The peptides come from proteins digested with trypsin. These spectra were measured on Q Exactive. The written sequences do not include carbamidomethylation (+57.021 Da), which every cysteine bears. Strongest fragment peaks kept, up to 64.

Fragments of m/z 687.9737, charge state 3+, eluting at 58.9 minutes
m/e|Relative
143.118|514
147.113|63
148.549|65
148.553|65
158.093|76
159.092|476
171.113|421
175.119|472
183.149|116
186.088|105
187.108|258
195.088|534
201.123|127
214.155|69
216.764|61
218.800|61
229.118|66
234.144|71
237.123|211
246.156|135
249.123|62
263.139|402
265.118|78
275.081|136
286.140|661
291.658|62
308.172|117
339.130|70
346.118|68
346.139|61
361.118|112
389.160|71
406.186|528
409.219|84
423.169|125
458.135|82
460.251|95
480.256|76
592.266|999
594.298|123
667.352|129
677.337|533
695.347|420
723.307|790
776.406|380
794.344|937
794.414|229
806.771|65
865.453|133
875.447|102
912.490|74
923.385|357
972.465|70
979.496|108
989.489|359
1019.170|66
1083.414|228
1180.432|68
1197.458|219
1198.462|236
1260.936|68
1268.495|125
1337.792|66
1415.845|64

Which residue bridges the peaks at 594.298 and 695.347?
The residue matching the gap of 101.049 is threonine (T), residue mass 101.048.

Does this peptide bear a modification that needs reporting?
None.

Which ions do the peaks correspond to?
internal VA-CO: 143.118
y1-NH3: 158.093
immonium W: 159.092
internal VA: 171.113
y1: 175.119
internal AN: 186.088
b2: 195.088
internal TV: 201.123
y2: 246.156
internal NC: 275.081
b3: 308.172
internal ANC: 346.118
internal CEA: 361.118
y3-NH3: 389.160
y3: 406.186
b4: 409.219
b5: 480.256
y4: 592.266
b7: 594.298
a8: 667.352
b8-H2O: 677.337
b8: 695.347
y5: 723.307
b9-H2O: 776.406
y6: 794.344
b9: 794.414
b10: 865.453
y7: 923.385
b11: 979.496
y8: 1083.414
y9-NH3: 1180.432
y9: 1197.458
y9 M+1: 1198.462
y10: 1268.495

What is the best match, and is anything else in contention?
{"GHLTAGGTVANCEAMWCAR": 0.99}

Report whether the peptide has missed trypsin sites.
No missed sites.